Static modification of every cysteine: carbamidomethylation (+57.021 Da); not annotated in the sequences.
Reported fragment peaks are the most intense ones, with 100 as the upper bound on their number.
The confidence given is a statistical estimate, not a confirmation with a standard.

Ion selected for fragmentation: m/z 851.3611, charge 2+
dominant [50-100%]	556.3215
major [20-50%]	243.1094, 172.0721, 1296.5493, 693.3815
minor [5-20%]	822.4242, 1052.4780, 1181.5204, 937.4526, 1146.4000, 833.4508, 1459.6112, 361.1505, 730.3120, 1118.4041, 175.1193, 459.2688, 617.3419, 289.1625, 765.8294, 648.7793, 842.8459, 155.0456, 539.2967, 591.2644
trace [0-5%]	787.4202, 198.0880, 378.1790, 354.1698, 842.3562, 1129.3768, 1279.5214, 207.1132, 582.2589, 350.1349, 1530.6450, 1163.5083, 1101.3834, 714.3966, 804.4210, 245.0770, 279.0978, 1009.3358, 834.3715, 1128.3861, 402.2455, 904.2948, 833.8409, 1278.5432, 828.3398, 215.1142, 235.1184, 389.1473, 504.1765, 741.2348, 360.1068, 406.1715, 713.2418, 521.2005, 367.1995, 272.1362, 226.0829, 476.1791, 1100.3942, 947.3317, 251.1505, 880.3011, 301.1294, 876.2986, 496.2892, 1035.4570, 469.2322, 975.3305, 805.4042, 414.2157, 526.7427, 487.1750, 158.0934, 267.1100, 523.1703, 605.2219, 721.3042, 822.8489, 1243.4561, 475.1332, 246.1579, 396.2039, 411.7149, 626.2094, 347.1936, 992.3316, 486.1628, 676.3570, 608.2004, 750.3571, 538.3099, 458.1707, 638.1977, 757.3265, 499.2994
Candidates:
1. GNAYDEDDEHPGLNR, confident, 99%
Molecular formula: C69H100N22O29 | Mass error: +2.9 ppm | Share of listed intensity explained: 82% | Cleavages seen: 14 of 14 | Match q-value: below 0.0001 | Species: Bombyx mori | Neutral mass: 1700.708 Da
Assigned peaks: 556.32 y5; 243.11 b3; 172.07 b2; 1296.55 y11; 693.38 y6; 822.42 y7; 1052.48 y9; 1181.52 y10; 937.45 y8; 1146.40 b10; 1459.61 y12; 730.31 y12++; 1118.40 a10; 175.12 y1; 459.27 y4; 289.16 y2; 765.83 y13++; 648.78 y11++; 842.85 prec-NH3++; 155.05 b2-NH3; 539.30 y5-NH3; 591.26 y10++; 378.18 a4; 842.36 prec-H2O++; 1129.38 b10-NH3; 1279.52 y11-NH3; 582.26 y10-H2O++; 350.13 AYD internal; 1530.65 y13; 1163.51 y10-H2O; 804.42 y7-H2O; 245.08 DE internal; 279.10 YD internal; 1009.34 b9; 1128.39 b10-H2O; 402.25 y3; 1278.54 y11-H2O; 215.11 a3; 235.12 HP internal; 389.15 b4-NH3; 504.18 b5-NH3; 360.11 DED internal; 406.17 b4; 521.20 b5; 272.14 y2-NH3; 226.08 b3-NH3; 880.30 b8; 1035.46 y9-NH3; 469.23 y8++; 805.40 y7-NH3; 526.74 y9++; 158.09 y1-NH3; 267.11 EH internal; 523.17 YDED internal; 721.30 y12-H2O++; 822.85 y14++; 1243.46 b11; 475.13 DEDD internal; 411.71 y7++; 676.36 y6-NH3

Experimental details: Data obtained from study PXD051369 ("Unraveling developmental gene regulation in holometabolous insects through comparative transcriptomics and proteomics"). Derived from Bombyx mori. Experimental condition: material: whole animal; time: pupa, day 3 post-pupation; stage: pupa. The protease here was trypsin. The mass spectrometer used was Orbitrap Exploris 480, with HCD as the fragmentation method.